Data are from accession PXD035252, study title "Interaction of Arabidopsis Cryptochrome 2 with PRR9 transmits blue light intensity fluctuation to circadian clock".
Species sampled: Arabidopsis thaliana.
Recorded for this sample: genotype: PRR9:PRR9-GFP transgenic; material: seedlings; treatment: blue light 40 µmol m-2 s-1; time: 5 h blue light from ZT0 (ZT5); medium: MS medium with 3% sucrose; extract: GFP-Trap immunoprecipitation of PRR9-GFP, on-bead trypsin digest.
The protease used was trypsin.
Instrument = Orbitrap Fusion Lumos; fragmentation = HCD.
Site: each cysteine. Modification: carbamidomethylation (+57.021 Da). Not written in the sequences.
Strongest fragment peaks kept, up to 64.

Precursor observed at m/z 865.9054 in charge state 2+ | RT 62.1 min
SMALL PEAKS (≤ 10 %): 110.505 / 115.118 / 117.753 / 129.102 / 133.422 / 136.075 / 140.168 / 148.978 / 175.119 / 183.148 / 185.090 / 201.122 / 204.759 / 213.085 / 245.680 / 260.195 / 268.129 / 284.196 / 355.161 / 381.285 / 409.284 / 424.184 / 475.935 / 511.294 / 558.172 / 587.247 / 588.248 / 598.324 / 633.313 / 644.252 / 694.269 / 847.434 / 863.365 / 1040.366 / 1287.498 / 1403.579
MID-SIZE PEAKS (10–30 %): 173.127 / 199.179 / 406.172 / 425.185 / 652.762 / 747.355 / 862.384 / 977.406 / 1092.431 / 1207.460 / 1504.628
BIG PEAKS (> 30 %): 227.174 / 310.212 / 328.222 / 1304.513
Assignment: LITVPDDDDNGCLGAR
Match probability: 0.99
Mods: only the fixed ones
Molecular formula: C70H115N21O28S
Theoretical neutral mass: 1729.7941 Da
Share of listed intensity explained: 74%
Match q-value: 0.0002
Order taken from the database: G11-A15
Peaks accounted for:
m/z 173.127: internal-TV-CO
m/z 175.119: y(1)
m/z 185.090: internal-PD-CO
m/z 199.179: a(2)
m/z 201.122: internal-TV
m/z 213.085: internal-PD
m/z 227.174: b(2)
m/z 310.212: b(3)-H2O
m/z 328.222: b(3)
m/z 409.284: b(4)-H2O
m/z 633.313: y(6)
m/z 644.252: y(12)-NH3++
m/z 652.762: y(12)++
m/z 747.355: y(7)
m/z 862.384: y(8)
m/z 977.406: y(9)
m/z 1092.431: y(10)
m/z 1207.460: y(11)
m/z 1287.498: y(12)-NH3
m/z 1304.513: y(12)
m/z 1403.579: y(13)
m/z 1504.628: y(14)